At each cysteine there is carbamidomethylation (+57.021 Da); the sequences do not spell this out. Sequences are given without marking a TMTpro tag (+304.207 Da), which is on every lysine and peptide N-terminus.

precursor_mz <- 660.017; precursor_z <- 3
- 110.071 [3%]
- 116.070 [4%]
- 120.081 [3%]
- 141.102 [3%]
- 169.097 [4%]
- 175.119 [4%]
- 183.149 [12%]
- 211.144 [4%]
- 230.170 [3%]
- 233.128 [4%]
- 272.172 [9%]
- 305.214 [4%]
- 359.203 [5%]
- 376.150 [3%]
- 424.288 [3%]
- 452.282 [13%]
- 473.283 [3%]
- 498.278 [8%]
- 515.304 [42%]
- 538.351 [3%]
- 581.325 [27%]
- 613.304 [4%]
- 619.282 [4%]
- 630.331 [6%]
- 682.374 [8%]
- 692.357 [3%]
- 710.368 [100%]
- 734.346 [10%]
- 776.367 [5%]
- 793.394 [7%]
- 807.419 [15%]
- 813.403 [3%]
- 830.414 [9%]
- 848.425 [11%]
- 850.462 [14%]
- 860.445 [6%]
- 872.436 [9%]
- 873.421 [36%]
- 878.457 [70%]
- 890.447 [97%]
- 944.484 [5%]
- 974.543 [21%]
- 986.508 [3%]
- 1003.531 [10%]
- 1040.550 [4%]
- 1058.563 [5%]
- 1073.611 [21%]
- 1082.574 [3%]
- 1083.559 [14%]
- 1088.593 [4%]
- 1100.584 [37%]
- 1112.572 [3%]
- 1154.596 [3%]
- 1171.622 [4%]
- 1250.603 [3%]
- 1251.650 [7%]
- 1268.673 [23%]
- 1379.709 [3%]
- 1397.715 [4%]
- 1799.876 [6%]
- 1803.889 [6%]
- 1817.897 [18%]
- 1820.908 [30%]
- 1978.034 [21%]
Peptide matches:
- FEEPAPLPYDSRPR - confident
PTMs: only the fixed ones
Chemical formula: C84[13C]7H137N21[15N]2O26
Matched intensity: 79%
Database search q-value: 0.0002
Species: Rattus norvegicus
Order taken from the database: S11-R12
Identified fragments:
  710.368 b(3)
  890.447 y(7)
  878.457 b(5)
  515.304 y(4)
  1100.584 y(9)
  873.421 y(7)-NH3
  581.325 b(2)
  1268.673 y(11)
  1978.034 p
  807.419 b(4)
  850.462 a(5)
  1083.559 y(9)-NH3
  452.282 b(1)
  183.149 internal-PL-CO
  1003.531 y(8)
  872.436 y(7)-H2O
  272.172 y(2)
  682.374 a(3)
  498.278 y(4)-NH3
  1251.650 y(11)-NH3
  793.394 y(6)
  630.331 y(5)
  860.445 b(5)-H2O
  776.367 y(6)-NH3
  1088.593 b(7)
  619.282 internal-PYDSR
  175.119 y(1)
  211.144 internal-PL
  1171.622 y(10)
  1397.715 y(12)
  169.097 internal-PA
  305.214 intact tag
  613.304 y(5)-NH3
  141.102 internal-PA-CO
  986.508 y(8)-NH3
  376.150 internal-PYD
  1082.574 y(9)-H2O
  1154.596 y(10)-NH3
  120.081 Imm-F
  1379.709 y(12)-H2O
  692.357 b(3)-H2O
  424.288 a(1)

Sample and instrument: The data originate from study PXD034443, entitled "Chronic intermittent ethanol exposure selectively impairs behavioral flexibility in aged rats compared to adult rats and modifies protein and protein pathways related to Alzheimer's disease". Sample: Rattus norvegicus. Sample conditions: material: hippocampus; time: aged (70 weeks old at start); tmt mix: ethanol gavage and water gavage rats; fraction: 20. The digestion used trypsin. Instrument: Q Exactive HF.